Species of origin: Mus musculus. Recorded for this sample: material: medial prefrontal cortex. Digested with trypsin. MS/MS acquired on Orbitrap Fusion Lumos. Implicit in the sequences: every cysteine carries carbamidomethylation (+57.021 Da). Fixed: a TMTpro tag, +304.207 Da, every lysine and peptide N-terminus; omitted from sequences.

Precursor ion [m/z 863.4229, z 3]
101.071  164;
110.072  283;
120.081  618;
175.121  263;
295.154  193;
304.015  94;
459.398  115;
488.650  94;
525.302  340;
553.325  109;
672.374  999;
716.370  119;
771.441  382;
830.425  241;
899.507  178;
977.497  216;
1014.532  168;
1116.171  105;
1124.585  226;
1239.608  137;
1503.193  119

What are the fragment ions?
mz,ion
175.121,y1 +R
553.325,y5
830.425,y7 +NY
977.497,y8 +F
1124.585,y9 +F
1239.608,y10 +D
525.302,b2 +GY
672.374,b3 +F
771.441,b4 +V
899.507,b5 +Q
1014.532,b6 +D
295.154,y2-NH3
101.071,immonium Q
110.072,immonium H
120.081,immonium F

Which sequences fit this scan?
GYFVQDTSFDFFNYAGLHR
Confidence in the match: 0.99
Lower-ranked matches: none found

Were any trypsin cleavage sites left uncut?
No.

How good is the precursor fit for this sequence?
The calculated m/z is 863.4225, so the error is +0.5 ppm.

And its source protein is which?
Beta-glucuronidase (Gusb, P12265), residues 197 to 215.

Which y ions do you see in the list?
y1, y5, y7, y8, y9 and y10.